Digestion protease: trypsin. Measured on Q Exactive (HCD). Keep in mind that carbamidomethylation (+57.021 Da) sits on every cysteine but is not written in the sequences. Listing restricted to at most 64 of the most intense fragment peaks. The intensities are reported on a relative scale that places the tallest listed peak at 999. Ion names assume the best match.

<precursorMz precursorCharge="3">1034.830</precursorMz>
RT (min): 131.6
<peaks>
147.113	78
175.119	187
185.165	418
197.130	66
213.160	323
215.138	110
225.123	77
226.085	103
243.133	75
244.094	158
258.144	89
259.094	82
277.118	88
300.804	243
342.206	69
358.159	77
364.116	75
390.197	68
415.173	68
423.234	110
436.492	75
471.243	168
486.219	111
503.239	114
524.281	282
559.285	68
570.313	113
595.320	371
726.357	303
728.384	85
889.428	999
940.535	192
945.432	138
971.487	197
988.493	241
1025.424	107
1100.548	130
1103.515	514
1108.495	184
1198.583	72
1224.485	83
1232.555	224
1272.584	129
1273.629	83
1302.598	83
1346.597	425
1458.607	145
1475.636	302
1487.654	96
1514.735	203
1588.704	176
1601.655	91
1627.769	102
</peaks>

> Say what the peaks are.
175.119 -> y1, 423.234 -> y3, 524.281 -> y4, 595.320 -> y5, 726.357 -> y6, 889.428 -> y7, 988.493 -> y8, 1103.515 -> y9, 1232.555 -> y10, 1346.597 -> y11, 1475.636 -> y12, 1588.704 -> y13, 213.160 -> b2, 342.206 -> b3, 471.243 -> b4, 570.313 -> b5, 940.535 -> b8, 1100.548 -> b9, 1514.735 -> b13, 1458.607 -> y12-NH3, 185.165 -> a2, 215.138 -> internal EL-CO, 225.123 -> internal EL-H2O, 243.133 -> internal EL, 244.094 -> internal EN, 258.144 -> internal KE, 259.094 -> internal EE, 358.159 -> internal VEE, 486.219 -> internal ELEN

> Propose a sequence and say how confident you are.
LVEEVKELCDGLELENEDVYMATTFR [very strong]